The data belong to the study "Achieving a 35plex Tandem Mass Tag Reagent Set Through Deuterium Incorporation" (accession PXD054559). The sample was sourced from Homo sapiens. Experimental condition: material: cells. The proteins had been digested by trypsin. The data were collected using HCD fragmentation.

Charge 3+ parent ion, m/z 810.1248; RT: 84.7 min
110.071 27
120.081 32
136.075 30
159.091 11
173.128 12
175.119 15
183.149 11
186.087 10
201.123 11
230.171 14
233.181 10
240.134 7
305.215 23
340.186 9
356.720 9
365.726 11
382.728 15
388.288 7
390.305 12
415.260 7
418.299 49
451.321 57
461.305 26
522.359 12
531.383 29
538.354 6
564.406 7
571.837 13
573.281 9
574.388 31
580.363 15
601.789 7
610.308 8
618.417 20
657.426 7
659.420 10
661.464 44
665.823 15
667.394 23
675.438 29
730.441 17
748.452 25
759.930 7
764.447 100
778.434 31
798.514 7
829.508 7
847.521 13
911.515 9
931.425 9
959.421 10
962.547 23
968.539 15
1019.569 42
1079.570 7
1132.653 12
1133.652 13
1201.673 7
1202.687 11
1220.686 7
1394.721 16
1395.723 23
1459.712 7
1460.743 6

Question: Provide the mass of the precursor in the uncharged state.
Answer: 2427.353 Da, which is the difference m/z − 1.00728 multiplied by 3.

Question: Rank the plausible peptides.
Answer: [TMTpro]-GVISSVDGISLQGFPSEK[TMTpro] [almost certain]

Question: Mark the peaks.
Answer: 120.081 immonium F, 173.128 internal IS-CO, 186.087 internal QG, 201.123 internal IS, 305.215 cleaved tag, 382.728 y4(2+), 451.321 y1, 461.305 b2, 574.388 b3, 580.363 y2, 667.394 y3, 730.441 b5-H2O, 748.452 b5, 764.447 y4, 829.508 b6-H2O, 847.521 b6, 911.515 y5, 962.547 b7, 968.539 y6, 1019.569 b8, 1079.570 y7-NH3, 1132.653 b9, 1133.652 b9 iso1, 1201.673 b10-H2O

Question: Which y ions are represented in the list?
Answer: y1, y2, y3, y4, y5 and y6.

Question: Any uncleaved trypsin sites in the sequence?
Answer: No missed cleavages.

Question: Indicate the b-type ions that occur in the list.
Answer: b2, b3, b5, b6, b7, b8 and b9.